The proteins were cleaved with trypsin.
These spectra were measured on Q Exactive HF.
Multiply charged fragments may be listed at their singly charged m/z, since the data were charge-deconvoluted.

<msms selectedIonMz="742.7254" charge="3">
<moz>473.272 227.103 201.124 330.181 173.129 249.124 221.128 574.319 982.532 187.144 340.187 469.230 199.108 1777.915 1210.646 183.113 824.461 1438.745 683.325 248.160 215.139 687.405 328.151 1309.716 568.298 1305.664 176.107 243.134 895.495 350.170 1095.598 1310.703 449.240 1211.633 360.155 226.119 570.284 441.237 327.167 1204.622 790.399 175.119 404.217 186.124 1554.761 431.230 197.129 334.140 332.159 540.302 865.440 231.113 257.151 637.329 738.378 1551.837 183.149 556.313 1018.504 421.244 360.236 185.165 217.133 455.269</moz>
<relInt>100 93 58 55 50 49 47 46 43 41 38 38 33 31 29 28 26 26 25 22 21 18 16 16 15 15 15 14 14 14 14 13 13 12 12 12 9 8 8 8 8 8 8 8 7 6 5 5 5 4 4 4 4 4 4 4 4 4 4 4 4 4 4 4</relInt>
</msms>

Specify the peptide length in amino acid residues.
20 residues long.

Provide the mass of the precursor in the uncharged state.
A neutral mass of 2225.154 Da follows from (m/z − 1.00728) × 3.

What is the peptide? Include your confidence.
1) VTFTPEIEVDISAHITPQTK | confident

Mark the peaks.
| m/z | ion |
|---|---|
| 248.160 | y2 |
| 473.272 | y4 |
| 574.319 | y5 |
| 687.405 | y6 |
| 824.461 | y7 |
| 895.495 | y8 |
| 982.532 | y9 |
| 1210.646 | y11 |
| 1309.716 | y12 |
| 1438.745 | y13 |
| 1551.837 | y14 |
| 1777.915 | y16 |
| 201.124 | b2 |
| 449.240 | b4 |
| 556.313 | y5-H2O |
| 404.217 | y7-NH3(2+) |
| 183.113 | b2-H2O |
| 330.181 | b3-H2O |
| 431.230 | b4-H2O |
| 173.129 | a2 |
| 421.244 | a4 |
| 187.144 | internal IT-CO |
| 197.129 | internal IT-H2O |
| 199.108 | internal TP |
| 215.139 | internal IT |
| 221.128 | internal TF-CO |
| 226.119 | internal PQ |
| 227.103 | internal PE |
| 231.113 | internal TF-H2O |
| 243.134 | internal EI |
| 249.124 | internal TF |
| 327.167 | internal TPQ |
| 328.151 | internal TPE |
| 332.159 | internal TFT-H2O |
| 340.187 | internal PEI |
| 350.170 | internal TFT |
| 441.237 | internal TPEI |
| 469.230 | internal PEIE |
| 568.298 | internal PEIEV |
| 683.325 | internal PEIEVD |

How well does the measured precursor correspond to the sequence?
Against the calculated m/z of 742.7266, the error is -1.6 ppm.

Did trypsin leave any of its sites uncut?
No missed sites.